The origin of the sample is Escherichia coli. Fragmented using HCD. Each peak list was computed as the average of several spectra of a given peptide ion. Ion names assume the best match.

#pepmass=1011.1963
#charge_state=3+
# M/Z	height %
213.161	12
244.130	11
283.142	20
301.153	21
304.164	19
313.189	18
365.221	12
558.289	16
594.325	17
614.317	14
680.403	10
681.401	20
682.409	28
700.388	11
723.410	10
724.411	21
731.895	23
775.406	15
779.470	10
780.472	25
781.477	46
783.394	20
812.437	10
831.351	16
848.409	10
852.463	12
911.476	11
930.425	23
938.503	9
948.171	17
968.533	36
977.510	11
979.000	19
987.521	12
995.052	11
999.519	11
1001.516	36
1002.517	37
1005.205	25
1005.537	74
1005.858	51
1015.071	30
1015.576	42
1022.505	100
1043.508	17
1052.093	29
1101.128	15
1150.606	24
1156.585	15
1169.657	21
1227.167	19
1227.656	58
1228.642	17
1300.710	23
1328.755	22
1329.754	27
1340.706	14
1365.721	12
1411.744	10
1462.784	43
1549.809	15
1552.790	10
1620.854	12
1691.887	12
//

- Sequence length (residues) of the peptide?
  Residues: 27.

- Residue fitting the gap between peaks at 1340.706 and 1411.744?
  Delta = 71.038; match: alanine (A) (residue mass 71.037).

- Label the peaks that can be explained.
  304.164 = y2 +ER, 1022.505 = y8, 1150.606 = y9 +K, 1365.721 = y11 +SK, 1462.784 = y12 +P, 731.895 = y12++, 1549.809 = y13 +S, 775.406 = y13++, 1620.854 = y14 +A, 1691.887 = y15 +A, 938.503 = y17++ +AI, 995.052 = y18++ +L, 1101.128 = y20++ +VI, 1169.657 = y21++ +H, 1227.167 = y22++ +D, 1300.710 = y23++ +F, 987.521 = y26+++ +TQM, 301.153 = b3 +ATQ, 831.351 = b7, 930.425 = b8 +V, 1043.508 = b9 +I, 1156.585 = b10 +L, 614.317 = b11++ +A, 1340.706 = b12 +I, 1411.744 = b13 +A, 1005.537 = b19++, 283.142 = b3-H2O, 1552.790 = b15-NH3, 1005.205 = parent-H2O+++, 213.161 = int VI, 313.189 = int PSK

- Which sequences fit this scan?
  1. ATQMFDHVILAIAASPSKKPMFTLEER	firm